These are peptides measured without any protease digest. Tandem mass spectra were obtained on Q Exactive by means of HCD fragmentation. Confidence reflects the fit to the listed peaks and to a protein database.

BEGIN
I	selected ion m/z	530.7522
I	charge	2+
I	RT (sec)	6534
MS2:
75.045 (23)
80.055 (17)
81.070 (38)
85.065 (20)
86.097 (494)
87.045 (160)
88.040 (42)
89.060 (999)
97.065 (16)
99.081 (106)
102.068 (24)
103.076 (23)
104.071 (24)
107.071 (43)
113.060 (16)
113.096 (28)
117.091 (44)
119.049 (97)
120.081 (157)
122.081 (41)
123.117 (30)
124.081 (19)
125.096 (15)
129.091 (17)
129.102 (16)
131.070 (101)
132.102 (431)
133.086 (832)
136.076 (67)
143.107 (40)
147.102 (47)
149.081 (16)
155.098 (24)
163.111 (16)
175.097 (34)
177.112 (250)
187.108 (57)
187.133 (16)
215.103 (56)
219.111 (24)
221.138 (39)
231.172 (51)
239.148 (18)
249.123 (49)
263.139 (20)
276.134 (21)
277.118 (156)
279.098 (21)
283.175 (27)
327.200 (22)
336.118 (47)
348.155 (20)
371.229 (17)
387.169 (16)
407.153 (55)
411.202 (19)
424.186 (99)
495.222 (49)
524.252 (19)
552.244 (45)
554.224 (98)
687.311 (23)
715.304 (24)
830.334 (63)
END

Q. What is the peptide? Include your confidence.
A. FEFAGYDVL
Match confidence: 0.99

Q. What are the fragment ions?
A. Imm-L/I 86.10, y1+ 132.10, Imm-F 120.08, b2+ 277.12, b3+ 424.19, Imm-Y 136.08, b7+ 830.33, int(AGYD) 407.15, y2+ 231.17, a2+ 249.12, b4+ 495.22, int(GYD) 336.12, b5+ 552.24, Imm-D 88.04, b6+ 715.30, a6+ 687.31, int(FAG) 276.13, int(EFA) 348.16, a5+ 524.25

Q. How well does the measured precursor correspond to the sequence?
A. The m/z calculates to 530.7529, so the error is -1.4 ppm.

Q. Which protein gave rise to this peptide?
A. Arginine--tRNA ligase, cytoplasmic (RARS1, P54136), residues 225 to 233.

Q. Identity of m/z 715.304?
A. The ion observed at m/z 715.304 is b6+. It represents the first 6 residues (FEFAGY), charge 1+.

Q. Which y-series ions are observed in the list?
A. y1 and y2.